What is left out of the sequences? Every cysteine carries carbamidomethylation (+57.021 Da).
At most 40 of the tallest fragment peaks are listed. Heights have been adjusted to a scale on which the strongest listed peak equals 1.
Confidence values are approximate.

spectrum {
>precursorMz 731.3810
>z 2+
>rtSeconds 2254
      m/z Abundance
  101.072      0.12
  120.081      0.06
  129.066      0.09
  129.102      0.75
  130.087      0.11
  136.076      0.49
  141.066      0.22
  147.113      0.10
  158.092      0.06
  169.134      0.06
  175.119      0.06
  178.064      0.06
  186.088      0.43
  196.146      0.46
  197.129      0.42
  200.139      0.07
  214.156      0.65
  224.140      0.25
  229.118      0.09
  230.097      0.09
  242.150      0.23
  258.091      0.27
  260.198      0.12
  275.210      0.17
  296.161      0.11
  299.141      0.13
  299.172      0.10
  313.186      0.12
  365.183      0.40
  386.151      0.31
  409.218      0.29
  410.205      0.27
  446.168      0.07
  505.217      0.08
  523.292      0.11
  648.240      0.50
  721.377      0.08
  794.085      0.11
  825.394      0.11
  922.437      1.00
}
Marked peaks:
101.072	a(1)
120.081	imm(F)
129.102	y(1)-H2O
130.087	y(1)-NH3
147.113	y(1)
158.092	internal AN-CO
186.088	internal AN
214.156	a(2)
224.140	b(2)-H2O
230.097	internal PC-CO
242.150	b(2)
258.091	internal PC
275.210	y(2)
296.161	b(3)-NH3
299.172	internal LAN
313.186	b(3)
386.151	internal PCQ
409.218	b(4)-H2O
410.205	b(4)-NH3
523.292	b(5)-NH3
648.240	internal PCQFD
825.394	y(6)
922.437	y(7)
Peptide candidates:
1. QLANLPCQFDKK: 99%
Formula: C64H104N18O19S | Share of listed intensity explained: 67% | Cleavages seen: 6 of 11 | Protein: Formimidoylglutamase (hutG, A0AAE6M9M9) | Position in protein: 81-92

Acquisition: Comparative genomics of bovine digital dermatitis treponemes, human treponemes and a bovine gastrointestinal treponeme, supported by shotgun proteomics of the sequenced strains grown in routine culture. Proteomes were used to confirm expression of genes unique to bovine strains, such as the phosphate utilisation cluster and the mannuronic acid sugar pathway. Sample conditions: material: cell pellet. enzyme=trypsin. The peptides were measured on Q Exactive.